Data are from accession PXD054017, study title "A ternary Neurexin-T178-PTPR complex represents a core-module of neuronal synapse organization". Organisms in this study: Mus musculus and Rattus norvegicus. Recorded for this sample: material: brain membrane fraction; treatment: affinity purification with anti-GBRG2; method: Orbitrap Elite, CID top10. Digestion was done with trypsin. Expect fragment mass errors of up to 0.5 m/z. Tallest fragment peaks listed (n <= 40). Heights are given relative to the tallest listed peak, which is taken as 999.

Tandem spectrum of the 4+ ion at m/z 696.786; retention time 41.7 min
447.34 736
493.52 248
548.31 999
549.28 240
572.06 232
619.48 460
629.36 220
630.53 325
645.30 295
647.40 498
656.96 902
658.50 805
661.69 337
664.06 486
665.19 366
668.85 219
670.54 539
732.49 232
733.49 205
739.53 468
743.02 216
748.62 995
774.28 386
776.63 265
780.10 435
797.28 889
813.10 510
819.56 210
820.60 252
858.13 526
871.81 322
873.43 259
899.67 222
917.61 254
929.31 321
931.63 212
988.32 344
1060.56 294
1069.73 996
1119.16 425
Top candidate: SC[Carbamidomethyl]HDEEDDDGEEEVKSFEVTGSQR
ID confidence: near certain
Modified residues: carbamidomethylation on C2; Chemical formula: C110H166N32O51S; Cleavages seen: 10 of 23
Fragment assignments: 447.34 = y4, 548.31 = y5, 647.40 = y6, 776.63 = y7, 619.48 = y11^2, 748.62 = y13^2, 813.10 = y14^2, 873.43 = b7, 988.32 = b8, 645.30 = b11^2, 774.28 = b13^2, 931.63 = b16^2, 1069.73 = b18^2, 1119.16 = b19^2, 780.10 = b20^3, 1060.56 = b18-H2O^2, 629.36 = b5 or y6-H2O, 549.28 = y5 13C